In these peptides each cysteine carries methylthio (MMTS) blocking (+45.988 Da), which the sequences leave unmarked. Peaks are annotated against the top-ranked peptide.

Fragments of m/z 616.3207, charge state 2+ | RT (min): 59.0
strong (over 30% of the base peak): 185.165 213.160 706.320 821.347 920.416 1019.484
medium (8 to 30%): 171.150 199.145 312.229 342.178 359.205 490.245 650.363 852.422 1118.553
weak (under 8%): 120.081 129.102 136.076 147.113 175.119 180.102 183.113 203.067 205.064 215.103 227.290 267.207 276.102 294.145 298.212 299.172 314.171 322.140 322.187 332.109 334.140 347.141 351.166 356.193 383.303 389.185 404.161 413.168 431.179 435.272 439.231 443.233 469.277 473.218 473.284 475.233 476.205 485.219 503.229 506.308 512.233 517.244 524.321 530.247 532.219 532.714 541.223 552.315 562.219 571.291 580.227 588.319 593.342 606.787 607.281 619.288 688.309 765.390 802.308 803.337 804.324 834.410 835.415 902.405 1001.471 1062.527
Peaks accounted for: y_1 +R (175.119), y_3 +PS (359.205), y_4 +M (490.245), y_5 +E (619.288), y_6 +S (706.320), y_7 +D (821.347), y_8 +V (920.416), y_9 +V (1019.484), y_10 +V (1118.553), b_2 +IV (213.160), b_3 +V (312.229), y_3-NH3 (342.178), y_4-NH3 (473.218), y_6-H2O (688.309), y_7-H2O (803.337), y_7-NH3 (804.324), y_8-H2O (902.405), y_9-H2O (1001.471), a_2 (185.165), internal VV-CO (171.150), internal VV (199.145), internal DS (203.067), internal VD (215.103), internal VVV (298.212), internal VVD (314.171), internal DSE (332.109), internal VDSE (431.179)
Candidates:
1) IVVVDSEMPSR, almost certain, 99%
Mods: none
Formula: C52H90N14O18S
Calculated mass: 1230.6278 Da
Share of listed intensity explained: 83%
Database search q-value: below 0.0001

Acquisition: Sample source (organism): Arabidopsis thaliana. The sample: strain: Col-0; material: seedlings, 7-day-old; extract: streptavidin pull-down of biotinylated proteins, on-bead trypsin digest. Protein cleavage by trypsin. The mass spectrometer used was Orbitrap Exploris 480, with HCD as the fragmentation method.